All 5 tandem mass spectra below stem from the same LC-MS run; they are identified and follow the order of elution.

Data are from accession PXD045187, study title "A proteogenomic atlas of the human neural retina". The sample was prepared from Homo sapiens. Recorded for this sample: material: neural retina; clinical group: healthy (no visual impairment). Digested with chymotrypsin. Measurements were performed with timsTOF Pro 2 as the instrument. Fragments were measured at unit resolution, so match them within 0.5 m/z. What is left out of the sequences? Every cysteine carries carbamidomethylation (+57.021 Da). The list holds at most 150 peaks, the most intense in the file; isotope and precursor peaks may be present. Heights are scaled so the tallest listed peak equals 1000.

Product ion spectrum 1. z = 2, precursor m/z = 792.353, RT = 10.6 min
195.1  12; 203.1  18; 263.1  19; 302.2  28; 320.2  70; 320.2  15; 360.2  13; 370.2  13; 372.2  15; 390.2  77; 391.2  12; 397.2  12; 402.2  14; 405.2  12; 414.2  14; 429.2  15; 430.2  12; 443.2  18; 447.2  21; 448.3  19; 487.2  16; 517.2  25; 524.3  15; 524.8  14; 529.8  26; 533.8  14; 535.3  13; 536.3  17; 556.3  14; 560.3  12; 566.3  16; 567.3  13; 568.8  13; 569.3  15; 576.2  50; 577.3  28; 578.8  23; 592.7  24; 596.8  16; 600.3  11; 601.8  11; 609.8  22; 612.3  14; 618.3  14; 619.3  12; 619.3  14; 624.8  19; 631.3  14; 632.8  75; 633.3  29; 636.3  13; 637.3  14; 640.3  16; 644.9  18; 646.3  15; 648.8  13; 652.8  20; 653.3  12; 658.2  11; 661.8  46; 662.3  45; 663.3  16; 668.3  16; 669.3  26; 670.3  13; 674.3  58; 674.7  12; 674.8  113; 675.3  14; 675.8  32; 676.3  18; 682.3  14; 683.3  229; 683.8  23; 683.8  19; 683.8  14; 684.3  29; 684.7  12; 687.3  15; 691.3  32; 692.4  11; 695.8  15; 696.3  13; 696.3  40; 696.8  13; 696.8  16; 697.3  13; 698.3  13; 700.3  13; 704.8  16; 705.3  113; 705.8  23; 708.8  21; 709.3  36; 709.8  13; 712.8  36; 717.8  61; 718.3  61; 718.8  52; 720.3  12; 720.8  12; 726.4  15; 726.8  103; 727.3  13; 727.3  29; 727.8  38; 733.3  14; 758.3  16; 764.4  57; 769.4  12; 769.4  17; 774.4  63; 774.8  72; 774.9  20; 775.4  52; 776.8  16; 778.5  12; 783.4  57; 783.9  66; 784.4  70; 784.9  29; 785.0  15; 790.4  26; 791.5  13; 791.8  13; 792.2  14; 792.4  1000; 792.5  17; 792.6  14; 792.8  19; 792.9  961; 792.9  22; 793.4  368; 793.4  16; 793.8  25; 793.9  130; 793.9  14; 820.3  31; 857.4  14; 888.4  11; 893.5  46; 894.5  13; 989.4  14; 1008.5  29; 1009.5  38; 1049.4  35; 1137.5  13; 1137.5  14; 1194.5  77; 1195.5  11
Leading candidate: SSSQGEDEKTSQTSL, 99%
Modified residues: none; Chemical formula: C61H102N18O31; Share of listed intensity explained: 21%; Bond coverage: 13 of 14; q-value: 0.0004
Assigned peaks: y3-H2O (302.2), y3 (320.2), b4-H2O (372.2), b4 (390.2), b4 isotope (391.2), b5-H2O (429.2), b5 (447.2), y4 (448.3), y5 (535.3), b6 (576.2), y6-H2O (618.3), y6-NH3 (619.3), b12++ (632.8), y6 (636.3), y12++ (661.8), b13++ (683.3), b7 (691.3), b7 isotope (692.4), y13++ (705.3), b14++ (726.8), y7 (764.4), precursor-H2O++ (783.4), b8 (820.3), y8 (893.5), y8 isotope (894.5), y9 (1008.5), b10 (1049.4), y10 (1137.5), y11 (1194.5), y11 isotope (1195.5)

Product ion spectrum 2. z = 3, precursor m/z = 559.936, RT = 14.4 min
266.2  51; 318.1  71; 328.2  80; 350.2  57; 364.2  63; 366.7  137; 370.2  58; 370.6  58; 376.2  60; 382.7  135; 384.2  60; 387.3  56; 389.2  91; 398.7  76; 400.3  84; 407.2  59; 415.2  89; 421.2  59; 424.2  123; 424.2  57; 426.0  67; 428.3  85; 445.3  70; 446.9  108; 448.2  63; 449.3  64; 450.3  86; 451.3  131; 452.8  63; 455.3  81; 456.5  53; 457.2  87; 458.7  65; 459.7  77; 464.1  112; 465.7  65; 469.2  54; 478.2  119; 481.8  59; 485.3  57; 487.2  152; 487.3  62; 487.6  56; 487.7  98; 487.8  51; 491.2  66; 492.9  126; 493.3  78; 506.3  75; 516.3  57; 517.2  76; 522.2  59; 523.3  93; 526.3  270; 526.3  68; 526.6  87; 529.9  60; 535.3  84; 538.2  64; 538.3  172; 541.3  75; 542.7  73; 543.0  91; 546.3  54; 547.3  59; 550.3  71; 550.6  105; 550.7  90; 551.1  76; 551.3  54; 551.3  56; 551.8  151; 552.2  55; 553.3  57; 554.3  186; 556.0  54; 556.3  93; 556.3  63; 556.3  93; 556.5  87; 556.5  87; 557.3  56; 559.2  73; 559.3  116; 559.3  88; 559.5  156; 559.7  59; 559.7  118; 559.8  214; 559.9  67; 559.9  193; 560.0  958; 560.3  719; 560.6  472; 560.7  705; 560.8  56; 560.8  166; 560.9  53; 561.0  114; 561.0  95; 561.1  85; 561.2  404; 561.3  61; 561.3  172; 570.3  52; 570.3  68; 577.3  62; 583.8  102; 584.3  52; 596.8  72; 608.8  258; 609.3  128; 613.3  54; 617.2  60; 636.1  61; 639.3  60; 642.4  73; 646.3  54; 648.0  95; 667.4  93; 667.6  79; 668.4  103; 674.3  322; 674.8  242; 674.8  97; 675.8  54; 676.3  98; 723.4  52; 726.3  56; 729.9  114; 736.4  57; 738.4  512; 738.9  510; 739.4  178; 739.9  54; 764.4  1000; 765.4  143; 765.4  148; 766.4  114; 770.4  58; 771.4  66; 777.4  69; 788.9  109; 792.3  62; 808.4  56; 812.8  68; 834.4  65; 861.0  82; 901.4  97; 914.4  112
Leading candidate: TTKMDAEHPELRSY, 99%
Modified residues: none; Chemical formula: C71H112N20O25S; Share of listed intensity explained: 18%; Bond coverage: 9 of 13; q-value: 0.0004
Assigned peaks: b7++ (389.2), y7++ (451.3), y4 (538.3), b5 (577.3), y10++ (608.8), y5 (667.4), y11++ (674.3), y12++ (738.4), y6 (764.4), y6 isotope (765.4), b7 (777.4), y13++ (788.9), y7 (901.4), b8 (914.4)

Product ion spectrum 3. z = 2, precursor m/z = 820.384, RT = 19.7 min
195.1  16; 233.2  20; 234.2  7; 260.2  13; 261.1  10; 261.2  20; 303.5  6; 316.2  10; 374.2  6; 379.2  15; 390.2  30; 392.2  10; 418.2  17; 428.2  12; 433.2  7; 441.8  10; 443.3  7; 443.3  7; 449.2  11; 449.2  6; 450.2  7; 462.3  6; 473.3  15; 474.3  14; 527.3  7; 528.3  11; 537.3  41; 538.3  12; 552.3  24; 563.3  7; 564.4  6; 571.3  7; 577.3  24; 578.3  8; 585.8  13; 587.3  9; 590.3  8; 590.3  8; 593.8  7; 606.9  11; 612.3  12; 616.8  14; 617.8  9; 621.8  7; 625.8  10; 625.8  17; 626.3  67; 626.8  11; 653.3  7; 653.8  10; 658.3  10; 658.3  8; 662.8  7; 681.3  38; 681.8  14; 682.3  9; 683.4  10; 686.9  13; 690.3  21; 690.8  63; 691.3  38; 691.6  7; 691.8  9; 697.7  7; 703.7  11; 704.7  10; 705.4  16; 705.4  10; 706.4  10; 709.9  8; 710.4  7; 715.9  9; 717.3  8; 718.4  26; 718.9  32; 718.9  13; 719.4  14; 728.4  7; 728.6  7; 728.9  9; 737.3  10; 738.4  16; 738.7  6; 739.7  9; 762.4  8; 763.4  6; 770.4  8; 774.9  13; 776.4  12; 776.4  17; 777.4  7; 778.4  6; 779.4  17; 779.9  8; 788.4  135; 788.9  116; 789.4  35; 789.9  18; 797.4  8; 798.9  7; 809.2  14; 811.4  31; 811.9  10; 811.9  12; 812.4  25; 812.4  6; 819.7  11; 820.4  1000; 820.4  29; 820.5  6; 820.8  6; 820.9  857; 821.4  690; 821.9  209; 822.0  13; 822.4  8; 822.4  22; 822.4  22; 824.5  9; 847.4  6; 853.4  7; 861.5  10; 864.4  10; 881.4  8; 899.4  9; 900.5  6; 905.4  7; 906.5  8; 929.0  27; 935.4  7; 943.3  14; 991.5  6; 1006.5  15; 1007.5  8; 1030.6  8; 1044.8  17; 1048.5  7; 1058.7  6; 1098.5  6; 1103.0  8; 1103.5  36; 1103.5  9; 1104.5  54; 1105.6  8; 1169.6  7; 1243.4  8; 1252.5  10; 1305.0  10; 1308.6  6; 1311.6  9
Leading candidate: FIEM(ox)PTEAKKDEW, 99%
Modified residues: oxidation on M4; Chemical formula: C74H110N16O24S; Share of listed intensity explained: 8%; Bond coverage: 9 of 12; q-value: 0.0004
Assigned peaks: a2 (233.2), b2 (261.2), y2-H2O (316.2), b3 (390.2), y3 (449.2), b4 (537.3), b4 isotope (538.3), y9++ (552.3), y4 (577.3), y4 isotope (578.3), y10++ (625.8), y11++ (690.3), y5 (705.4), b6-H2O (717.3), y6 (776.4), y6 isotope (777.4), precursor-H2O++ (811.4), b7 (864.4), y7 (905.4), b8 (935.4), y8 (1006.5), y8 isotope (1007.5), y9 (1103.5)

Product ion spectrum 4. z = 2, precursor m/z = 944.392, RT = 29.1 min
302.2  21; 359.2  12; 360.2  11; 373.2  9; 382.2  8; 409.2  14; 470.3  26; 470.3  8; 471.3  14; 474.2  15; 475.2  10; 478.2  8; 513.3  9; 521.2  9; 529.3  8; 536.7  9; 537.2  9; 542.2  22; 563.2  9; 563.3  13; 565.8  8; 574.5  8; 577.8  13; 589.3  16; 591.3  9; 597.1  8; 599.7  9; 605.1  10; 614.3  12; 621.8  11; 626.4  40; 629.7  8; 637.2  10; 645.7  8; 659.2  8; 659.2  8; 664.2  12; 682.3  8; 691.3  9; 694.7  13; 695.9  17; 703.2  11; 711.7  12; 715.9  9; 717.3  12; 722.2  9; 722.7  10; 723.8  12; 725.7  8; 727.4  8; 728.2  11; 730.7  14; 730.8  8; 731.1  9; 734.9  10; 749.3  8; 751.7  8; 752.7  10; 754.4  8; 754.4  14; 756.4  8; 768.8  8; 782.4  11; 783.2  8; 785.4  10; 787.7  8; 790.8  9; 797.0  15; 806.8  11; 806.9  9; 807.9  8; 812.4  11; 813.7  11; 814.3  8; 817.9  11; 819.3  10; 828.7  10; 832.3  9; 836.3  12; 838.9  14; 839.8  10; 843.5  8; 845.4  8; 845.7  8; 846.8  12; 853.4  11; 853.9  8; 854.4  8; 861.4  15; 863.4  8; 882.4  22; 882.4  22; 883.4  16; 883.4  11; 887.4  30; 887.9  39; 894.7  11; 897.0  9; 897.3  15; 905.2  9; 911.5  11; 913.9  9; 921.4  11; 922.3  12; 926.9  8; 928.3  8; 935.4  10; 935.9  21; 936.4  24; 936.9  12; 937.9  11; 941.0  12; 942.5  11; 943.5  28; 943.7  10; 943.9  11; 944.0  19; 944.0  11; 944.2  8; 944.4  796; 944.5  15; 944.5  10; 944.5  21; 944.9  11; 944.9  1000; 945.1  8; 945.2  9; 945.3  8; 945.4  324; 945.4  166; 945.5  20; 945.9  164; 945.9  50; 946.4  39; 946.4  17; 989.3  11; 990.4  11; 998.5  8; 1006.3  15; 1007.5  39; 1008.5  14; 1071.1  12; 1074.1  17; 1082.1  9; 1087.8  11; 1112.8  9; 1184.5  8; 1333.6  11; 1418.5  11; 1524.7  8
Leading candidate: NPFDDDGEDEGARPAPW, 90%
Modified residues: none; Chemical formula: C81H110N22O31; Share of listed intensity explained: 6%; Bond coverage: 12 of 16; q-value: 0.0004
Assigned peaks: y2 (302.2), b3 (359.2), y3 (373.2), y4 (470.3), b4 (474.2), b5 (589.3), y5 (626.4), y7 (754.4), y15++ (838.9), y16++ (887.4), precursor-H2O++ (935.4), y9 (998.5), y11 (1184.5), b13 (1418.5)

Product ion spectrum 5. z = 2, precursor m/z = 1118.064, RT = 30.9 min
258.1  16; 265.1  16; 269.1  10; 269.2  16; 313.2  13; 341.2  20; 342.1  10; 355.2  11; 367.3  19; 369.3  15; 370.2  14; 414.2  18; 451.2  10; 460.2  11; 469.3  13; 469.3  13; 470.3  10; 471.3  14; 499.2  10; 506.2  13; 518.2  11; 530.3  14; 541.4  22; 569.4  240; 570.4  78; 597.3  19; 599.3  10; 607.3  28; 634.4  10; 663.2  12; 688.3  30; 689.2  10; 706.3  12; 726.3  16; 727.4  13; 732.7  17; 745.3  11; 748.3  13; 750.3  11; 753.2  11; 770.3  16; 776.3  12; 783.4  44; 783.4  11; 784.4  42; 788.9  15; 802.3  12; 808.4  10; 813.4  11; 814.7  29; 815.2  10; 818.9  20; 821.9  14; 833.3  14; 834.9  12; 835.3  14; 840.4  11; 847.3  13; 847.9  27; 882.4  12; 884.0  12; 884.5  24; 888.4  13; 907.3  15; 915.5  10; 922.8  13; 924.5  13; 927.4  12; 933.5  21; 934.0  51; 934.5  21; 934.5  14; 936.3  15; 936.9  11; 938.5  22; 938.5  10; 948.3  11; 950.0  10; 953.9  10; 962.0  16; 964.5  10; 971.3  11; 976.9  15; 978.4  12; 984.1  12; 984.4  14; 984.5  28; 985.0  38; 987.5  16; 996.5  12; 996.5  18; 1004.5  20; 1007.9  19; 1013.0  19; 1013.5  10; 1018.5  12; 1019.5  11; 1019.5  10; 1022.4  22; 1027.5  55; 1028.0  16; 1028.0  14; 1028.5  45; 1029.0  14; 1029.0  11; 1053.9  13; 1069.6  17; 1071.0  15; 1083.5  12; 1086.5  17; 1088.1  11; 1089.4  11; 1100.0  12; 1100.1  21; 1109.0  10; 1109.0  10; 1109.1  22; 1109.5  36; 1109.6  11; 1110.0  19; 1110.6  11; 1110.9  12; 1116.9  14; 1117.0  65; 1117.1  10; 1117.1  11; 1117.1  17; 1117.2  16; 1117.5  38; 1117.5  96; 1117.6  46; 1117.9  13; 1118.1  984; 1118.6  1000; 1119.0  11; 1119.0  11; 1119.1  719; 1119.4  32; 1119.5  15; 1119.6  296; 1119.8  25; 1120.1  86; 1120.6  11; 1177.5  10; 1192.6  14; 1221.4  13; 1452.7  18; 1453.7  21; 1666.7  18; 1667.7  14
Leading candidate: SIRLVPNM(ox)TPEVVGEQVTSY, 99%
Modified residues: oxidation on M8; Chemical formula: C97H159N25O33S; Share of listed intensity explained: 11%; Bond coverage: 10 of 19; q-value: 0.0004
Assigned peaks: y2 (269.2), y4-H2O (451.2), y4 (469.3), a5 (541.4), b5 (569.4), b5 isotope (570.4), y5 (597.3), y6 (726.3), y7 (783.4), y8 (882.4), b8 (927.4), b17++ (933.5), y9-NH3 (964.5), b19++ (1027.5), precursor-H2O++ (1109.1), b13 (1452.7), y15 (1666.7), y15 isotope (1667.7)